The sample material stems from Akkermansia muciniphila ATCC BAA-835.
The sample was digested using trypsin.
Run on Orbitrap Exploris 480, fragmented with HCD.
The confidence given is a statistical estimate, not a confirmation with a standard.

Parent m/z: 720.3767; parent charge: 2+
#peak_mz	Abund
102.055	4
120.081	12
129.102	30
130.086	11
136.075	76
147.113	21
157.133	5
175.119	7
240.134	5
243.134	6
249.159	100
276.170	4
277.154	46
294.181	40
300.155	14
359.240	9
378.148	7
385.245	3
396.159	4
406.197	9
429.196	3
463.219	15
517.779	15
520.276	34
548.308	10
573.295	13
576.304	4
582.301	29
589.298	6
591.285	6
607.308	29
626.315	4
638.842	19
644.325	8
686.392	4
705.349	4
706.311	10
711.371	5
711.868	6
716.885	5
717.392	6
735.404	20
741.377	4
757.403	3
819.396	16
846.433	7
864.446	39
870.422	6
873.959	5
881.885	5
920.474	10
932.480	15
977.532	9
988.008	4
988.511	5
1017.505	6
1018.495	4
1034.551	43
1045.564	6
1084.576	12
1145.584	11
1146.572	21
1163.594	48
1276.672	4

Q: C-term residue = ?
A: K, that is, lysine.

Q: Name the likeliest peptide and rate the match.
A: YLEGIEKSPEFK [high, 99%]

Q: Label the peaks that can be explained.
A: 102.055 E immonium | 120.081 F immonium | 129.102 y1-H2O+ | 130.086 y1-NH3+ | 136.075 Y immonium | 147.113 y1+ | 243.134 int(LE) | 249.159 a2+ | 276.170 y2-H2O+ | 277.154 b2+ | 294.181 y2+ | 300.155 int(LEG) | 406.197 b3+ | 429.196 int(EGIE) | 463.219 b4+ | 517.779 y9++ | 520.276 y4+ | 548.308 a5+ | 573.295 y10-H2O++ | 576.304 b5+ | 582.301 y10++ | 589.298 y5-H2O+ | 607.308 y5+ | 638.842 y11++ | 705.349 b6+ | 711.371 p-H2O++ | 711.868 p-H2O++ isotope | 717.392 y6-H2O+ | 735.404 y6+ | 846.433 y7-H2O+ | 864.446 y7+ | 920.474 b8+ | 977.532 y8+ | 1034.551 y9+ | 1145.584 y10-H2O+ | 1146.572 b10+ | 1163.594 y10+ | 1276.672 y11+

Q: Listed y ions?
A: y1, y2, y4, y5, y6, y7, y8, y9, y10 and y11.

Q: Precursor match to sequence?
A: The calculated m/z equals 720.3745; accordingly, the error equals +3.1 ppm.